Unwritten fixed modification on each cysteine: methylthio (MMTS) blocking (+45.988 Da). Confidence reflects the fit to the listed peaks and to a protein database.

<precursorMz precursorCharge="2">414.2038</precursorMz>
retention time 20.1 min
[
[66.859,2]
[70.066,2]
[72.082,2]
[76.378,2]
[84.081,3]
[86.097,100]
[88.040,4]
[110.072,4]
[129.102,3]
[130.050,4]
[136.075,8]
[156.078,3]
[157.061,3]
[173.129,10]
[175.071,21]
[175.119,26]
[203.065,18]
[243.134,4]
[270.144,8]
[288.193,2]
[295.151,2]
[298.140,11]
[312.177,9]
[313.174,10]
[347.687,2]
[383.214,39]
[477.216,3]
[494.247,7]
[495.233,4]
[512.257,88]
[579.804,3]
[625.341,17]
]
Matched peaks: 175.119 y1, 312.177 y2, 383.214 y3, 512.257 y4, 625.341 y5, 313.174 y5(2+), 203.065 b2, 295.151 y2-17, 494.247 y4-18, 495.233 y4-17, 347.687 y6-18(2+), 298.140 b3-18, 88.040 a1, 175.071 a2, 243.134 IE internal, 86.097 immonium L/I, 110.072 immonium H
Proposed sequence: DSIEAHR
Confidence: very high
Modifications: none | Elemental formula: C33H54N12O13 | Theoretical neutral mass: 826.3933 Da | Error: -0.3 ppm | Share of listed intensity explained: 86% | Backbone bonds with an ion: 5 of 6 | Organism: Saccharomyces cerevisiae | Observed mass: 826.393 Da

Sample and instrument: The biological source of the sample is Saccharomyces cerevisiae. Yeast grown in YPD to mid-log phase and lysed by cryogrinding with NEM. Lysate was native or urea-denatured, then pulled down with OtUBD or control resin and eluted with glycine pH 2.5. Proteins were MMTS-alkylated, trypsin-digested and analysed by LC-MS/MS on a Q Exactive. The sample: material: whole cell lysate, affinity pulldown eluate; medium: YPD; time: mid-exponential phase. Proteins were subjected to digestion with trypsin. Which instrument? Q Exactive.